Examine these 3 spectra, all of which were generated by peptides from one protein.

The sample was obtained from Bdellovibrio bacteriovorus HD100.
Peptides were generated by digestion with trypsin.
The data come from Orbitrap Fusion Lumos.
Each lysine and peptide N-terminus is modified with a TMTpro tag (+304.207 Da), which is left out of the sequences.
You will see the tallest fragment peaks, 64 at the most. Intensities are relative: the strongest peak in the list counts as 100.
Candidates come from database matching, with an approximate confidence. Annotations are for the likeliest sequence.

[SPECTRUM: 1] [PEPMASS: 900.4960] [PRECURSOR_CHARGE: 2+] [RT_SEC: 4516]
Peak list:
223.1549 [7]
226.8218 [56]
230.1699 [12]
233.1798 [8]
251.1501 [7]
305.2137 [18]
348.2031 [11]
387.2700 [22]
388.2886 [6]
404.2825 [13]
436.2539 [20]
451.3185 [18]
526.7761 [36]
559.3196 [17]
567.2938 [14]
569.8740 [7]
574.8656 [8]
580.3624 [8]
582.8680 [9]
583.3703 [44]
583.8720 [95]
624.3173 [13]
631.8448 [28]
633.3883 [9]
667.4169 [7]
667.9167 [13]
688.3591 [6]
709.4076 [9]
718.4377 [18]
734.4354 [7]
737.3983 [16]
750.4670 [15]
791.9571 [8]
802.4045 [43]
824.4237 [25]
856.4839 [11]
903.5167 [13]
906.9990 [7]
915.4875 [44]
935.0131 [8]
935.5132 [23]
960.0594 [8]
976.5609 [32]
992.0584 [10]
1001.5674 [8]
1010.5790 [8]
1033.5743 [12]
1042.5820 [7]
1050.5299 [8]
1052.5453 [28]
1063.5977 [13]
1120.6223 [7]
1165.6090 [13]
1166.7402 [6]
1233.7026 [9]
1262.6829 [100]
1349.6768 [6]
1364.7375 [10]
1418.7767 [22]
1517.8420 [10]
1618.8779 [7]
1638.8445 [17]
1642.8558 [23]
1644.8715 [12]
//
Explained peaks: 976.5609 [y6+]; 824.4237 [b5+]; 436.2539 [b1+]; 451.3185 [y1+]; 305.2137 [tag ion]; 737.3983 [b4+]; 750.4670 [y4+]; 567.2938 [b2+]; 1063.5977 [y7+]; 624.3173 [b3+]; 1364.7375 [y10+]; 1233.7026 [y9+]; 709.4076 [a4+]; 1050.5299 [b7+]; 580.3624 [y2+]; 1349.6768 [b10+]
Rank 1: MMGLSPEGLEK - 0.99
Further peaks fit a co-eluting peptide: VTGATKPATM[+15.9949]ETGLTVGVPLHINEGDVLR [z=4] - 387.2700 [y3+]; 559.3196 [y5+]; 633.3883 [b4+]; 688.3591 [y6+]; 734.4354 [b5+]; 802.4045 [y7+]; 915.4875 [y8+]; 1052.5453 [y9+]; 1166.7402 [b6+]; 1262.6829 [y11+]; 1418.7767 [y13+]; 1517.8420 [y14+]; 1618.8779 [y15+]

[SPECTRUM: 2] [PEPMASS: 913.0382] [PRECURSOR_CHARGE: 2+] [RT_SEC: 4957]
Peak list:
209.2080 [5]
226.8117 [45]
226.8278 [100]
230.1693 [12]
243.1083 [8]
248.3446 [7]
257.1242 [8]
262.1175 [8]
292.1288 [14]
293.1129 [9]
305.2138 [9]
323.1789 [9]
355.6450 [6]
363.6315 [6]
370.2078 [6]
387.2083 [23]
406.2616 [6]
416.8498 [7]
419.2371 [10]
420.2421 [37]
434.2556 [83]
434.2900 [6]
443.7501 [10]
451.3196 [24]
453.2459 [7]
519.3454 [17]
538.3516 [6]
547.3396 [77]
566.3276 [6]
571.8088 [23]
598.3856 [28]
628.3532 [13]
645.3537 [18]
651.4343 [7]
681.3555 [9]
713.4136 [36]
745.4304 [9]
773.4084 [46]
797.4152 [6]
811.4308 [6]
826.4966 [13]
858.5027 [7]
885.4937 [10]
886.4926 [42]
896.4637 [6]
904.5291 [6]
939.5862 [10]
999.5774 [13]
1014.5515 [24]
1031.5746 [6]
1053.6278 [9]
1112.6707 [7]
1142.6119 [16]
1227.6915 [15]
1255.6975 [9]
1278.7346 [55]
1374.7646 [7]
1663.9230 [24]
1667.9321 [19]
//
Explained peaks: 434.2556 [b1+]; 547.3396 [b2+]; 1278.7346 [y8+]; 886.4926 [b5+]; 713.4136 [y3+]; 598.3856 [y2+]; 451.3196 [y1+]; 519.3454 [a2+]; 1227.6915 [b8+]; 826.4966 [y4+]; 999.5774 [b6+]; 939.5862 [y5+]; 1053.6278 [y6+]; 681.3555 [int. PQNLID]; 305.2138 [tag ion]; 243.1083 [int. QN]; 1112.6707 [b7+]; 453.2459 [int. IPQN]; 1374.7646 [b9+]; 858.5027 [a5+]; 406.2616 [a1+]; 434.2900 [y1-NH3+]; 904.5291 [p-NH3++]; 566.3276 [int. PQNLI]
Rank 1: EIPQNLIDFK - 0.99
Further peaks fit a co-eluting peptide: DPQQIQQIFNQY [z=2] - 645.3537 [b3+]; 773.4084 [b4+]; 1014.5515 [b6+]; 1142.6119 [b7+]; 1255.6975 [b8+]

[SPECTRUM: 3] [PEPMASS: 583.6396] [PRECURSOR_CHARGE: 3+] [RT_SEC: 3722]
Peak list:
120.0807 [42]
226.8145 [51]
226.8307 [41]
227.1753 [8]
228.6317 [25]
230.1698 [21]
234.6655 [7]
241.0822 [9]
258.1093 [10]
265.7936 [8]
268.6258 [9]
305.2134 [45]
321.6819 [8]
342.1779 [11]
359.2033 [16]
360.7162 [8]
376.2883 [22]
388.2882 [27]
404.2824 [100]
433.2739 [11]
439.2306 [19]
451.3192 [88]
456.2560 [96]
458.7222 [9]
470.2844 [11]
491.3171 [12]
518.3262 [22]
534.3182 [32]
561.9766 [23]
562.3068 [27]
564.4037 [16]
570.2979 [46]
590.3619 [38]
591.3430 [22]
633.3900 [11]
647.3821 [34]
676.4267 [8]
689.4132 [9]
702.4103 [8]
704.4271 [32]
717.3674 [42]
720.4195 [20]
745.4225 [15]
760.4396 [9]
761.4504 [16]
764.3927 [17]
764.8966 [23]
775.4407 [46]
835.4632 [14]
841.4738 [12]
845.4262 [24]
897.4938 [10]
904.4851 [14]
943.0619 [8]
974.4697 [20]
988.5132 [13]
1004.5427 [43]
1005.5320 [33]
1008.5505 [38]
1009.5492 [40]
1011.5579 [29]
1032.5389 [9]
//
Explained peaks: 404.2824 [b1+]; 456.2560 [y4+]; 570.2979 [y5+]; 775.4407 [b4+]; 305.2134 [tag ion]; 1004.5427 [a6+]; 717.3674 [y6+]; 120.0807 [Imm-F]; 590.3619 [b2+]; 647.3821 [b3+]; 228.6317 [y4++]; 845.4262 [y7+]; 376.2883 [a1+]; 974.4697 [y8+]; 439.2306 [y4-NH3+]; 359.2033 [y3+]; 904.4851 [b5+]; 342.1779 [y3-NH3+]; 1032.5389 [b6+]
Rank 1: VWGQEQFNPPSR - 0.99

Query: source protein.
DNA 3'-5' helicase (pcrA, Q6MI36).

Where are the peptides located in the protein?
MMGLSPEGLEK (156-166), VWGQEQFNPPSR (627-638), EIPQNLIDFK (642-651).

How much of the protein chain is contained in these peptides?
33 of the 762 residues, or 4%.